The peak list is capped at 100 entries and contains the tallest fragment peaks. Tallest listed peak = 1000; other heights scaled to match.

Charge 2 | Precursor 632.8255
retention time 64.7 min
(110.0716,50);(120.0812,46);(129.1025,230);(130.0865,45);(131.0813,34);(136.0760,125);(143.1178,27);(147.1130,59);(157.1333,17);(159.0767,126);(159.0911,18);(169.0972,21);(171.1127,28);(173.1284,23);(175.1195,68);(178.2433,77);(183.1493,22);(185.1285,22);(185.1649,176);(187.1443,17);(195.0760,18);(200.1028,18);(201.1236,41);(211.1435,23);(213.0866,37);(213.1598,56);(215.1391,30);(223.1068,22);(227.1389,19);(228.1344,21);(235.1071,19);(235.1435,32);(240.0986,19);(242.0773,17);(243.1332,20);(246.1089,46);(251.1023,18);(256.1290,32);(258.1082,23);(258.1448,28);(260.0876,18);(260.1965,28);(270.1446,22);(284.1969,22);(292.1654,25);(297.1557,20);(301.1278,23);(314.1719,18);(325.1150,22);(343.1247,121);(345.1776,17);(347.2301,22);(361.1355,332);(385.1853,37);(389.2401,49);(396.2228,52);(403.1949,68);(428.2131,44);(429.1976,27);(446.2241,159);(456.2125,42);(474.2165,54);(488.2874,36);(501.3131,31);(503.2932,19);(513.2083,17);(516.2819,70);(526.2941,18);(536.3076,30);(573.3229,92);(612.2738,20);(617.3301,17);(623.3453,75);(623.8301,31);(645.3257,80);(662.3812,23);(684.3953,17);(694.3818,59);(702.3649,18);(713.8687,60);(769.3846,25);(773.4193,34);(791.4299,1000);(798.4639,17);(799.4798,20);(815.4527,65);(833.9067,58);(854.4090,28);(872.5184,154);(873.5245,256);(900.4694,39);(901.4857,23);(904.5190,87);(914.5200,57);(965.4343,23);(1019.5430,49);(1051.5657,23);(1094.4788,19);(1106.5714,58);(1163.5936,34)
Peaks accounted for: 147.1130 = y1; 389.2401 = y3; 536.3076 = y4; 623.3453 = y5; 694.3818 = y6; 791.4299 = y7; 396.2228 = y7++; 904.5190 = y8; 1019.5430 = y9; 1106.5714 = y10; 1163.5936 = y11; 159.0767 = b2; 246.1089 = b3; 361.1355 = b4; 474.2165 = b5; 129.1025 = y1-H2O; 130.0865 = y1-NH3; 258.1448 = y2-H2O; 773.4193 = y7-H2O; 343.1247 = b4-H2O; 456.2125 = b5-H2O; 131.0813 = a2; 446.2241 = a5; 169.0972 = int PA; 183.1493 = int IP-CO; 211.1435 = int IP; 215.1391 = int LE-CO; 235.1071 = int SF; 242.0773 = int GSD-H2O; 243.1332 = int LE; 256.1290 = int PAS; 260.0876 = int GSD; 403.1949 = int PASF; 516.2819 = int PASFL; 645.3257 = int PASFLE; 120.0812 = Imm-F
Peptide: TGSDIPASFLEK, 0.99
Error: +1.4 ppm
Bonds covered: 10 of 11
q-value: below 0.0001
Observed mass: 1263.636 Da
Residues the ladder does not order: L10-E11

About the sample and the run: The sample comes from Moorella thermoacetica ATCC 39073. Recorded for this sample: strain: ATCC 39073. Enzyme used for proteolysis: trypsin. Instrument: Orbitrap Fusion Lumos (fragmentation by HCD).